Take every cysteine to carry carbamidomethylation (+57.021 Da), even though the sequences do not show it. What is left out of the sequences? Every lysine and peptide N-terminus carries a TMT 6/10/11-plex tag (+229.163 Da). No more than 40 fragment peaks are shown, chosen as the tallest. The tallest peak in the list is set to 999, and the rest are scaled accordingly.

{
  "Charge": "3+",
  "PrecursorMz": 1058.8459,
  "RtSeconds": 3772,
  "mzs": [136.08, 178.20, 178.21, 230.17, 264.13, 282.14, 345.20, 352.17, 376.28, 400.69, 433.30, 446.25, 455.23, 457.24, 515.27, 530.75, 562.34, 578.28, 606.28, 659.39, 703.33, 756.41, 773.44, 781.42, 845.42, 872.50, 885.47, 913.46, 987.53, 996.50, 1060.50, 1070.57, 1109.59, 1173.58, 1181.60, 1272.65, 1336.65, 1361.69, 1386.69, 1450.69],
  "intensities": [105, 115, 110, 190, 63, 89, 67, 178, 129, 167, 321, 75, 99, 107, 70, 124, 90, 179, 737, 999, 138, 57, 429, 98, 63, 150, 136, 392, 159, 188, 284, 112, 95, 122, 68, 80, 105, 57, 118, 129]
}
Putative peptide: DTCPPLM[+15.9949]LYNPTTYQM[+15.9949]DVNPEGK, high, 99%
PTMs: oxidation on M7 and oxidation on M16; Elemental formula: C132[13C]8H218N30[15N]2O45S3; Precursor mass error: +1.1 ppm; Matched intensity: 82%; Bond coverage: 16 of 22; Species: Mus musculus; Precursor neutral mass: 3173.516 Da; Residues the ladder does not order: P5-L6, P11-M16
Ion assignments: Y immonium (136.08), intact tag (230.17), b1+ (345.20), y1+ (376.28), y2+ (433.30), b2+ (446.25), int PPLM[+15.9949] (455.23), y3+ (562.34), a3+ (578.28), b3+ (606.28), y4+ (659.39), b4+ (703.33), y5-NH3+ (756.41), y5+ (773.44), y6+ (872.50), a6+ (885.47), b6+ (913.46), y7+ (987.53), b7-CH4SO+ (996.50), b7+ (1060.50), y8-CH4SO+ (1070.57), b8-CH4SO+ (1109.59), b8+ (1173.58), b9-CH4SO+ (1272.65), b9+ (1336.65), y10-CH4SO+ (1361.69), b10-CH4SO+ (1386.69), b10+ (1450.69)

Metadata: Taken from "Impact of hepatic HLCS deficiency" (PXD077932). organism=Mus musculus. Sample details: run type: fraction series; material: liver; genotype: Hlcs floxed; time: 24 h fasted; tmt mix: eGFP-injected control and iCre-injected Hlcs liver knockout; fraction: 13. Digestion was done with trypsin. The spectra come from Orbitrap Fusion Lumos, and fragmentation was by HCD.